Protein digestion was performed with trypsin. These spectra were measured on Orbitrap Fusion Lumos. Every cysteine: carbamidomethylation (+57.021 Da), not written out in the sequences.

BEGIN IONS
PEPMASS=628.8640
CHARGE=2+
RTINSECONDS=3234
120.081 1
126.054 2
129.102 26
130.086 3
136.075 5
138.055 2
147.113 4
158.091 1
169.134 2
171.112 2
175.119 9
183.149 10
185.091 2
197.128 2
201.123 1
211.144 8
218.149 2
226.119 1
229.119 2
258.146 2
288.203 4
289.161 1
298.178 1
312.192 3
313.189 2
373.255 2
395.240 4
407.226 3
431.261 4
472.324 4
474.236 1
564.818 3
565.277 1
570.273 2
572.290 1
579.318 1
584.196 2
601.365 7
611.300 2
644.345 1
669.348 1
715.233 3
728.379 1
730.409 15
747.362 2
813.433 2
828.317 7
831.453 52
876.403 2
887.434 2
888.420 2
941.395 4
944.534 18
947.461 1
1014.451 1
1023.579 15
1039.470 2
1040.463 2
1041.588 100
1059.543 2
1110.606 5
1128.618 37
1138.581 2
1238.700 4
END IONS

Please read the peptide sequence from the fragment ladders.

Neutral precursor mass: 1255.713 Da, from m/z 628.8640 at charge 2+.

y ions, from the C-terminus, starting at water plus a proton (19.018):
y1 175.119: +156.101 = R
y3 373.255: +198.136 = perhaps V + V
y4 472.324: +99.069 = V
y5 601.365: +129.041 = E
y6 730.409: +129.044 = E
y7 831.453: +101.044 = T
y8 944.534: +113.081 = L/I
y9 1041.588: +97.054 = P
y10 1128.618: +87.030 = S
Subtract the last y ion from the whole peptide (MH+): 128.10 = K

Result: KSPLTEEV[gap 198.136]R, incomplete where a mass is shown. L = Leu or Ile.

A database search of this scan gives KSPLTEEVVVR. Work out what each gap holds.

- VV: calculated 198.137, observed 198.136
The peptide's calculated mass is 1255.714 Da.

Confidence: secure
Marked peaks: 158.09 y1-NH3; 175.12 y1; 183.15 internal-PL-CO; 185.09 internal-SP; 201.12 internal-EV-CO; 211.14 internal-PL; 229.12 internal-EV; 298.18 internal-SPL; 312.19 internal-PLT; 313.19 b3; 373.26 y3; 407.23 y7-H2O 2+; 472.32 y4; 564.82 y10 2+; 570.27 internal-PLTEE; 601.37 y5; 669.35 internal-PLTEEV; 730.41 y6; 813.43 y7-H2O; 831.45 y7; 944.53 y8; 1023.58 y9-H2O; 1041.59 y9; 1110.61 y10-H2O; 1128.62 y10
Probable co-eluting peptide: SDDHEMLIVAK, 2+, precursor 629.31. Ions: 147.11 y1; 218.15 y2; 584.20 b5; 715.23 b6; 828.32 b7; 1040.46 b9